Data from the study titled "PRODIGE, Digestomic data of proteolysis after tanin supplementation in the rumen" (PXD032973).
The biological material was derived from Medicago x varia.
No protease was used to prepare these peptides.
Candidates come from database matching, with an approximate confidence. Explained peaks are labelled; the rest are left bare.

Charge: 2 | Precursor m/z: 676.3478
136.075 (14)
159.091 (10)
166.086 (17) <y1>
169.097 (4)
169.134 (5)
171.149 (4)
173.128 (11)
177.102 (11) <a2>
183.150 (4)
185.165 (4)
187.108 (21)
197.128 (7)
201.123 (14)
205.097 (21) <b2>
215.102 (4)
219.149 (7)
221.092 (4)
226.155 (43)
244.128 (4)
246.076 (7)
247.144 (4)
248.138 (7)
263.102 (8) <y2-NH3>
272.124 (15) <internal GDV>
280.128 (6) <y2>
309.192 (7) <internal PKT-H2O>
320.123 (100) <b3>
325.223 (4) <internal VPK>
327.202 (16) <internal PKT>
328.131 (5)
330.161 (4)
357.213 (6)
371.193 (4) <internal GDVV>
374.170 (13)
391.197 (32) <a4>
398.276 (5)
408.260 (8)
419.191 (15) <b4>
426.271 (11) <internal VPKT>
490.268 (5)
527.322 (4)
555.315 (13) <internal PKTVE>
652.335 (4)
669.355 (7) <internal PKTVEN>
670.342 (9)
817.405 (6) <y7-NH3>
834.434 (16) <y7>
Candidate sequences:
1. FGDVVPKTVENF (0.99)
Modifications: none
Theoretical neutral mass: 1350.6820 Da
Residues the ladder does not order: F1-G2, P6-E10